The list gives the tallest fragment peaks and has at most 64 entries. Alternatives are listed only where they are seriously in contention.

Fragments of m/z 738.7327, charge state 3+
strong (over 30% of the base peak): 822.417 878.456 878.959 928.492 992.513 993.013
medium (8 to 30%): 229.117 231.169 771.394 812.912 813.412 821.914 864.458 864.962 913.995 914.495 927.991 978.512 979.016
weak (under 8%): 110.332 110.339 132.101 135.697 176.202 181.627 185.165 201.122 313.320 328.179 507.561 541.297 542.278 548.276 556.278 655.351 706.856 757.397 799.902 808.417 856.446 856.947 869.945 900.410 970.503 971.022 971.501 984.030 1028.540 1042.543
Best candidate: RAQEAVVNGRPFSETLVEVL
Probability correct: 90%
Theoretical neutral mass: 2213.1804 Da | Precursor mass error: -1.9 ppm | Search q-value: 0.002 | Peptide ends: one end was not made by the enzyme | Residues the ladder does not order: R1-A5, V7-R10, P11-E14
Interpreted peaks:
132.101	y1
231.169	y2
328.179	b6++
541.297	b10++
556.278	b5
655.351	b6
771.394	b14++
812.912	b15-H2O++
813.412	b15-NH3++
821.914	b15++
822.417	b15++ 13C
869.945	b16-NH3++
878.456	b16++
878.959	b16++ 13C
927.991	b17++
928.492	b17++ 13C
992.513	b18++
993.013	b18++ 13C

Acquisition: Species sampled: Arabidopsis thaliana. Sample conditions: genotype: DCS1 overexpression (YFP tag); treatment: immunoprecipitation bait DCS1 (YFP tag). The protease here was trypsin. Instrument: Orbitrap Fusion (fragmentation by HCD).